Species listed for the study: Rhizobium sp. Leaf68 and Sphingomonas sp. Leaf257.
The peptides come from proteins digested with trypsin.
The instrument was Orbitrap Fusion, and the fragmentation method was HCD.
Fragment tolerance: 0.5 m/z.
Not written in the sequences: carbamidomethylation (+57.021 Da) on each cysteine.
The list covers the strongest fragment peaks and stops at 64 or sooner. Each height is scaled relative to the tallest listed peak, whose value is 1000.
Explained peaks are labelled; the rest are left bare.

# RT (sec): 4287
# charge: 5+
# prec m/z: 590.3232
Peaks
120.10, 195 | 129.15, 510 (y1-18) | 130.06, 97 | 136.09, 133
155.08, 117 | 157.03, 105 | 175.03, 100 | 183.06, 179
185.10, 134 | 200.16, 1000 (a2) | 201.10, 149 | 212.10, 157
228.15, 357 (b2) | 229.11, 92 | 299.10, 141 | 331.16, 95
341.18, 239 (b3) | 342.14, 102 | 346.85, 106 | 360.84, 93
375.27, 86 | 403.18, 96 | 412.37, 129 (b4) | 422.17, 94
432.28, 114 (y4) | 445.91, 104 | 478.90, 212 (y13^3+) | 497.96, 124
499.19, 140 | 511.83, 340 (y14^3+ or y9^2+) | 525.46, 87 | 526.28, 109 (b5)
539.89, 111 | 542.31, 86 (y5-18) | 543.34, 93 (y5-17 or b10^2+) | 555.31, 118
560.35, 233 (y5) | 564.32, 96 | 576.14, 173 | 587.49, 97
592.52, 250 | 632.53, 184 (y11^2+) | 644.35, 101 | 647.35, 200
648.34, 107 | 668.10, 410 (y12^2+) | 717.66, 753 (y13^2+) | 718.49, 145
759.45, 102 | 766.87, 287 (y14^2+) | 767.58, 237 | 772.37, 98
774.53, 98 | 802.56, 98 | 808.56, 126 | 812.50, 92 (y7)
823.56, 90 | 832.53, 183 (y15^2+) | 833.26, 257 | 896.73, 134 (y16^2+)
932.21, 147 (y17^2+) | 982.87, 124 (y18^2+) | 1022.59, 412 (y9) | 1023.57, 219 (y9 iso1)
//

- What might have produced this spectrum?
  NIIANPNCSTAQMVVALKPLHDKATIK (0.99)

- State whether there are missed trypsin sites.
  Yes; the enzyme missed 1, after K23.

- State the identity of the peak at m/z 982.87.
  The ion y18^2+ gives the peak at m/z 982.87; it corresponds to the last 18 residues (TAQMVVALKPLHDKATIK), charge 2+.

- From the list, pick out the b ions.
  b2, b3, b4 and b5.

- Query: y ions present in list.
  y4, y5, y7, y9, y11, y12, y13, y14, y15, y16, y17 and y18.